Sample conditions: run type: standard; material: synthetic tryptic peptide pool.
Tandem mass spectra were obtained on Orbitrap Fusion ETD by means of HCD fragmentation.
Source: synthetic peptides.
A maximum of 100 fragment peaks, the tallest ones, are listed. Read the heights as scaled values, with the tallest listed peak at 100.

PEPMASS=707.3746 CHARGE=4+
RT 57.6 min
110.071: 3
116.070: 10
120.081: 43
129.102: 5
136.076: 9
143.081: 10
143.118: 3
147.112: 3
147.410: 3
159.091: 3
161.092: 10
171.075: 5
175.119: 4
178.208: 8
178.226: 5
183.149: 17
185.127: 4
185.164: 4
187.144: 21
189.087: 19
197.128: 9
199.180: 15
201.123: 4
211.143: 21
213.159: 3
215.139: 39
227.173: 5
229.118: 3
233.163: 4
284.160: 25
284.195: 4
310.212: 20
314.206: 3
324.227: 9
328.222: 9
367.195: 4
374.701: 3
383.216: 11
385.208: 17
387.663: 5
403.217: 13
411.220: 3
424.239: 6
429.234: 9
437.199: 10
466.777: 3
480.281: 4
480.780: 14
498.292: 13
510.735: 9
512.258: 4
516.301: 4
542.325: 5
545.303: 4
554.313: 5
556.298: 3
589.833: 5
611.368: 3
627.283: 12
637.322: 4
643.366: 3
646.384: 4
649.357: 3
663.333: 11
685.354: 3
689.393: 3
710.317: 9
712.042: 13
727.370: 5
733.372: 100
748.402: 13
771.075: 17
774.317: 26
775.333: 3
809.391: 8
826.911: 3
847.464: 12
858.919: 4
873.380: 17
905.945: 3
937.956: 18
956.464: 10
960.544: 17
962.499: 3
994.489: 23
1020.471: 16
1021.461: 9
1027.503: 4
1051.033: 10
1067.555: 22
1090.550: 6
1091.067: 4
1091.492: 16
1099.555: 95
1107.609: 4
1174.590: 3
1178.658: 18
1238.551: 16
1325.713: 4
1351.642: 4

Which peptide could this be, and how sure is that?
1. STLTLIPLLGTHEVIFAFVM[+15.9949]DEHAR	confident, 99%

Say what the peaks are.
imm. H: 110.071
imm. F: 120.081
a2: 161.092
b2-H2O: 171.075
y1: 175.119
int. IP-CO: 183.149
int. VI-CO: 185.164
int. TL-CO: 187.144
b2: 189.087
int. TL-H2O: 197.128
int. LI-CO: 199.180
int. EV-CO: 201.123
int. IP: 211.143
int. VI: 213.159
int. TL: 215.139
int. LI: 227.173
int. EV: 229.118
b3-H2O: 284.160
int. LLG: 284.195
int. LTL-H2O: 310.212
int. LIP: 324.227
int. LTL: 328.222
y3: 383.216
b4-H2O: 385.208
y6 2+: 387.663
b4: 403.217
y7 2+: 437.199
b5-H2O: 498.292
y8 2+: 510.735
y4: 512.258
b5: 516.301
b6-H2O: 611.368
y5: 627.283
y17 3+: 663.333
y6-CH4SO: 710.317
y19 3+: 733.372
y20 3+: 771.075
y6: 774.317
y6 isotope: 775.333
y7-CH4SO: 809.391
y14-CH4SO 2+: 826.911
y14 2+: 858.919
y7: 873.380
y16-CH4SO 2+: 905.945
y16 2+: 937.956
y8-CH4SO: 956.464
y17-CH4SO 2+: 962.499
y17 2+: 994.489
y8: 1020.471
y8 isotope: 1021.461
y9-CH4SO: 1027.503
y18 2+: 1051.033
y19-CH4SO 2+: 1067.555
y19-H2O 2+: 1090.550
y19-H2O 2+ isotope: 1091.067
y9: 1091.492
y19 2+: 1099.555
y10: 1238.551
y11: 1351.642

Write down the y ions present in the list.
y1, y3, y4, y5, y6, y7, y8, y9, y10, y11, y14, y16, y17, y18, y19 and y20.

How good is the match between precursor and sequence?
-3.3 ppm, based on a calculated m/z of 707.3769.

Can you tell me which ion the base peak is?
For m/z 733.372, the assignment is y19 3+: the last 19 residues (PLLGTHEVIFAFVMDEHAR), charge 3+.